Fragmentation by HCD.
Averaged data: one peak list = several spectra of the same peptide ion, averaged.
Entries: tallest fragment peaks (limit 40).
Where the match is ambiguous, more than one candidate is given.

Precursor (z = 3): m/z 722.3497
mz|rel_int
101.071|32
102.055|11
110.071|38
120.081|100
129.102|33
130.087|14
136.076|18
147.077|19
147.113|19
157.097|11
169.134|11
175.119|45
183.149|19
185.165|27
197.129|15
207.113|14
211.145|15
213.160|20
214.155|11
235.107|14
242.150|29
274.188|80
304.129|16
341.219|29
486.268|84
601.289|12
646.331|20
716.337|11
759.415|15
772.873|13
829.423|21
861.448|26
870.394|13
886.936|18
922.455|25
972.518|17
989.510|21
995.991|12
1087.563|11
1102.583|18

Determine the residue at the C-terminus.
Arginine, written R.

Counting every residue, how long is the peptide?
The peptide has 19 residues.

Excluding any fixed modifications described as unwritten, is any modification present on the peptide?
Yes, namely a sodium ion in place of a proton on D11.

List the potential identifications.
1) SSFADILNHADNVINQQTR and a sodium ion in place of a proton (+21.982 Da), position not fixed by the fragments [0.99]

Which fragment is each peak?
101.07 (imm. Q); 110.07 (imm. H); 120.08 (imm. F); 147.08 (a2); 175.12 (y1); 304.13 (b3-H2O); 341.22 (int ILN); 646.33 (y5); 716.34 (y12++); 759.42 (y6); 772.87 (y13++); 829.42 (y14++); 886.94 (y15++); 922.46 (y16++); 972.52 (y8)